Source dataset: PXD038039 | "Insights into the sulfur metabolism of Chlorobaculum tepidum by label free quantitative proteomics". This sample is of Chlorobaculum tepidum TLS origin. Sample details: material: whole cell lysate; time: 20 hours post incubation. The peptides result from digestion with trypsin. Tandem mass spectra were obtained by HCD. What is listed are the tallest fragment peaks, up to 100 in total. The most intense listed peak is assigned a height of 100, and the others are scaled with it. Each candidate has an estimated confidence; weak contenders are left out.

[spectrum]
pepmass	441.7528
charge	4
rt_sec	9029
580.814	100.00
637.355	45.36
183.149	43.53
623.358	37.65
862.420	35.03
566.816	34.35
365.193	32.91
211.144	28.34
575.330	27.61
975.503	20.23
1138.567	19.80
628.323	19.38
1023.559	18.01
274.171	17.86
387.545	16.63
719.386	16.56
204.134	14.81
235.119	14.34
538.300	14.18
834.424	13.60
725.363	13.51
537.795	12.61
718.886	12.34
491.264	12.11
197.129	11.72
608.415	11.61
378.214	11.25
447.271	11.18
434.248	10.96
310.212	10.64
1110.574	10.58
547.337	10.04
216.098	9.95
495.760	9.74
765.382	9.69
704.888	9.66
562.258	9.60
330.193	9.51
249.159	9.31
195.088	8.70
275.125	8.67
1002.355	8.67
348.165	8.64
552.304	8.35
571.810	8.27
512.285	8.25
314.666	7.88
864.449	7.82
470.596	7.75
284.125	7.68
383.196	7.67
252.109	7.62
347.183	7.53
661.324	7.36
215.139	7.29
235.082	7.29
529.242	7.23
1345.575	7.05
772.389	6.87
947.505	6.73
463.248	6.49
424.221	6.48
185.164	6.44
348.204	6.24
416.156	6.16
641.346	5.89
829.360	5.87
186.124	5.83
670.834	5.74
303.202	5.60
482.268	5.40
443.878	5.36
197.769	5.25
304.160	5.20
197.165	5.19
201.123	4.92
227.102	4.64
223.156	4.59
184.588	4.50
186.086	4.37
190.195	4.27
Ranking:
1) GLKPVIHYDHLYLVP (high, 99%)
Mods: none | Monoisotopic mass: 1762.9770 Da | Intensity explained: 32% | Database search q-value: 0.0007 | Species: Chlorobaculum tepidum | Observed mass: 1762.982 Da | Order not shown by the fragments: G1-I6, Y8-D9, V14-P15
Ions assigned: 215.139 (y2 +VP), 608.415 (b6), 249.159 (b7 3+ +H), 1023.559 (b9 +YD), 512.285 (b9 2+), 580.814 (b10 2+ +H), 387.545 (b10 3+), 637.355 (b11 2+ +L), 718.886 (b12 2+ +Y), 197.129 (y2-H2O), 310.212 (y3-H2O), 1138.567 (y9-H2O), 571.810 (b10-H2O 2+), 416.156 (HYD internal), 447.271 (PVIH internal), 529.242 (IHYD internal), 725.363 (PVIHYD internal), 719.386 (b12 2+ M+1)